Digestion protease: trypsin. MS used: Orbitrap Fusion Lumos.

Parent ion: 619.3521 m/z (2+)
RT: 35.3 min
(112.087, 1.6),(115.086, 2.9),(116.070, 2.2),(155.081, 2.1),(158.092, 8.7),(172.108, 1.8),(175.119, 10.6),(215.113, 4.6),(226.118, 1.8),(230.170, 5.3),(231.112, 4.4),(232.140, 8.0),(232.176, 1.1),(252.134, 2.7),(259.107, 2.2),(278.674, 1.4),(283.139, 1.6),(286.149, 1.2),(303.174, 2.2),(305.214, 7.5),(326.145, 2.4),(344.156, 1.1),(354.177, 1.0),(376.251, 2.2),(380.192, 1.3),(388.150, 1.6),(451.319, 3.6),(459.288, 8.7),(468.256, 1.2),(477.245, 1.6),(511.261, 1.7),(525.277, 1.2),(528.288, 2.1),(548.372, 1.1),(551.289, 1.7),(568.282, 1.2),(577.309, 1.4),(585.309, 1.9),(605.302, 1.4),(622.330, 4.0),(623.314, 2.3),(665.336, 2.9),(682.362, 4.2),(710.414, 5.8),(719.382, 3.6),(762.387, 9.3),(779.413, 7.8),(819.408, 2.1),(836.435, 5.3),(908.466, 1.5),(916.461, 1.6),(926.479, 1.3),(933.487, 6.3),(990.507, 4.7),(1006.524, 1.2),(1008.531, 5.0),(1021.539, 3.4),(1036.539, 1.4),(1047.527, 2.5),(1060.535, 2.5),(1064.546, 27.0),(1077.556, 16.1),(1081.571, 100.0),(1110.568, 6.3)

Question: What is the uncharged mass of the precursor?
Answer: It is 1236.690 Da, since (m/z − 1.00728) × 2 gives that value.

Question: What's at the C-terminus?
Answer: Arginine, i.e. R.

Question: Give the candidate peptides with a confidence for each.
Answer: [TMTpro]-PGPPGPQGAR
Confidence: 98%

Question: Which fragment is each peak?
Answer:
  175.119 y1+
  762.387 y8-NH3+
  158.092 y1-NH3+
  459.288 b2+
  779.413 y8+
  305.214 tag ion
  710.414 b5+
  836.435 y9+
  682.362 y7+
  665.336 y7-NH3+
  252.134 int. GPP
  303.174 y3+
  528.288 y5+
  819.408 y9-NH3+
  585.309 y6+
  511.261 y5-NH3+
  283.139 int. GPQ
  112.087 Imm-R-NH3
  477.245 int. PPGPQ
  380.192 int. PGPQ
  286.149 y3-NH3+
  568.282 y6-NH3+
  354.177 int. PQGA

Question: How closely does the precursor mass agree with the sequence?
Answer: Taking 619.3523 as the calculated m/z, the error equals -0.3 ppm.

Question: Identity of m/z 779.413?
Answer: m/z 779.413 is due to y8+, that is, the last 8 residues (PPGPQGAR), charge 1+.

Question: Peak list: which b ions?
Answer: b2 and b5.